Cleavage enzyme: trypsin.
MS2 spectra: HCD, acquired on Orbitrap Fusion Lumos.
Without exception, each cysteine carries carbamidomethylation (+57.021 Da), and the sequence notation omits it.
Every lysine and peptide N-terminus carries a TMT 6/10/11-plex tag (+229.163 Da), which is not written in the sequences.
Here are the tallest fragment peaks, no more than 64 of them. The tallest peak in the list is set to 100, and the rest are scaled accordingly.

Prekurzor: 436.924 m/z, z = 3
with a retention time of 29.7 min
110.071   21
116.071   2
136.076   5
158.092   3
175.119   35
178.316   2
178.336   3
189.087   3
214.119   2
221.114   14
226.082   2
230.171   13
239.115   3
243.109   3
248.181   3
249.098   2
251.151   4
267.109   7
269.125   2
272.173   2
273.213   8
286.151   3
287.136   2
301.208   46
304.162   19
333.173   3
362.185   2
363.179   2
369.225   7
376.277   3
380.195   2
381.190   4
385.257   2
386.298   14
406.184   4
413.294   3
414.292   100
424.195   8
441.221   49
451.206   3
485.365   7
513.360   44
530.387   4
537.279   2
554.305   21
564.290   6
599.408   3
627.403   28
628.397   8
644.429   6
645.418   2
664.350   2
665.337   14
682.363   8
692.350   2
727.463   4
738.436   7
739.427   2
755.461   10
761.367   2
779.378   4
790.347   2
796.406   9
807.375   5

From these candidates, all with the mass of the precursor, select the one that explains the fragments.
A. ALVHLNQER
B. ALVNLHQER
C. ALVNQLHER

C. Matched ions (b and y): 6 for A, 8 for B and 12 for C.

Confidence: almost certain, 99%
Identified fragments: y1 = 175.12; y2 = 304.16; y3 = 441.22; y3^2 = 221.11; y4 = 554.31; y5 = 682.36; y6 = 796.41; b1 = 301.21; b2 = 414.29; b3 = 513.36; b4 = 627.40; b5 = 755.46; y1-NH3 = 158.09; y2-H2O = 286.15; y2-NH3 = 287.14; y3-NH3 = 424.20; y4-NH3 = 537.28; y5-H2O = 664.35; y5-NH3 = 665.34; y5-NH3^2 = 333.17; y6-NH3 = 779.38; b5-NH3 = 738.44; a1 = 273.21; a2 = 386.30; a3 = 485.37; a4 = 599.41; a5 = 727.46; internal VN = 214.12; internal HE-CO = 239.12; internal NQ = 243.11; internal HE-H2O = 249.10; internal LH = 251.15; internal HE = 267.11; internal LHE-H2O = 362.19; internal LHE = 380.20; immonium H = 110.07; intact tag = 230.17